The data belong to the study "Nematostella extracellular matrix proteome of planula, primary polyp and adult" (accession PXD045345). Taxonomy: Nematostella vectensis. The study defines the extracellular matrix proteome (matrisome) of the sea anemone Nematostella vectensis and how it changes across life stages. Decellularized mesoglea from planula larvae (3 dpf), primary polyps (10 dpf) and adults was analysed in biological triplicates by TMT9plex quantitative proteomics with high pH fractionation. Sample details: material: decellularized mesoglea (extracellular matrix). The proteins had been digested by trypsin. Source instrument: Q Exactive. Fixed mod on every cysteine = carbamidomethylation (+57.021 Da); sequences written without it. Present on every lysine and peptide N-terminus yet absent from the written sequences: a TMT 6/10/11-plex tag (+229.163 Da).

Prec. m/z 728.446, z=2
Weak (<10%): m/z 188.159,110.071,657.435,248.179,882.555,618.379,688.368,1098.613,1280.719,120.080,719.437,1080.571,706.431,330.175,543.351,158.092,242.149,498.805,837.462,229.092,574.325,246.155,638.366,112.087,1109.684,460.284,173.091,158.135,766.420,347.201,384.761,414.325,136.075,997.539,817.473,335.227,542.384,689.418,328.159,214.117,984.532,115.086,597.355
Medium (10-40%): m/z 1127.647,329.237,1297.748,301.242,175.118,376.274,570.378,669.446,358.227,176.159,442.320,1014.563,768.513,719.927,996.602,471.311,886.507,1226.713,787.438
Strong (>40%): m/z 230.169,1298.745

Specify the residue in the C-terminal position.
R = arginine.

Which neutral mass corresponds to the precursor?
That works out to 1454.877 Da: (m/z − 1.00728) × 2.

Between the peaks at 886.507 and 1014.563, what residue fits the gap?
That is a gap of 128.056, so it matches glutamine (Q) (residue mass 128.059).

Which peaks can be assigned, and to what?
mz,ion
175.118,y1 +R
246.155,y2 +A
347.201,y3 +T
460.284,y4 +I
574.325,y5 +N
688.368,y6 +N
787.438,y7 +V
886.507,y8 +V
1014.563,y9 +Q
1127.647,y10 +L
329.237,b1 +V
442.320,b2 +L
570.378,b3 +Q
669.446,b4 +V
768.513,b5 +V
882.555,b6 +N
996.602,b7 +N
1109.684,b8 +I
158.092,y1-17
330.175,y3-17
997.539,y9-17
301.242,a1
414.325,a2
542.384,a3
719.437,prec-18^2+
719.927,prec-17^2+
173.091,int(TA)
214.117,int(VN)
229.092,int(NN)
242.149,int(LQ)
328.159,int(VNN)
112.087,immonium R-17
230.169,whole tag

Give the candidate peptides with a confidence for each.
{"VLQVVNNITAR": 0.99}

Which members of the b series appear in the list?
b1, b2, b3, b4, b5, b6, b7 and b8.

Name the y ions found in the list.
y1, y2, y3, y4, y5, y6, y7, y8, y9 and y10.

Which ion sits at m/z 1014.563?
m/z 1014.563 = y9; the last 9 residues (QVVNNITAR), charge 1+.

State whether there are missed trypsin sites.
Zero missed sites.